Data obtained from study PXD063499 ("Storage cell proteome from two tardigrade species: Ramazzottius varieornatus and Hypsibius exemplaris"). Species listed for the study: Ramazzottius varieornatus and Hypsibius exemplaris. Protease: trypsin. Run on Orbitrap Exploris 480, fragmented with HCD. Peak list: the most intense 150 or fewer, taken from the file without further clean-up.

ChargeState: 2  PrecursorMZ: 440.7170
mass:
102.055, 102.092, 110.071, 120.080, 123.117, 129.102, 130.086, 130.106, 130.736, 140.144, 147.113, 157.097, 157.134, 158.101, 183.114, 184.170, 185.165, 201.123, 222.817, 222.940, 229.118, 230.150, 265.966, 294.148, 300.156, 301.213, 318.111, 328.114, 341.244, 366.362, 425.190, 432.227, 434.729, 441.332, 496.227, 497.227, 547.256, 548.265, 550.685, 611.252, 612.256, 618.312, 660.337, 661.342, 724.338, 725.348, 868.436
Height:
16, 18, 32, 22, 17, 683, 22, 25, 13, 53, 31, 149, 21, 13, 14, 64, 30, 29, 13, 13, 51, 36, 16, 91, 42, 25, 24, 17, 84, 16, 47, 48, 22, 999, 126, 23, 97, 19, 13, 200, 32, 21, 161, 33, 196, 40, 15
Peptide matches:
- GVLDAMM[Oxidation]K: 0.95
Intensity explained: 58%; Cleavages seen: 6 of 7; Organism: Ramazzottius varieornatus
Fragment assignments: 147.11 [y1] | 294.15 [y2] | 425.19 [y3] | 496.23 [y4] | 611.25 [y5] | 724.34 [y6] | 157.10 [b2] | 130.09 [y1-NH3] | 230.15 [y2-CH4SO] | 432.23 [y4-CH4SO] | 547.26 [y5-CH4SO] | 660.34 [y6-CH4SO] | 129.10 [a2] | 201.12 [int. LD-CO] | 229.12 [int. LD] | 300.16 [int. LDA] | 318.11 [int. DAM] | 130.11 [a2 13C] | 158.10 [b2 13C] | 497.23 [y4 13C] | 612.26 [y5 13C] | 661.34 [y6-CH4SO 13C] | 725.35 [y6 13C]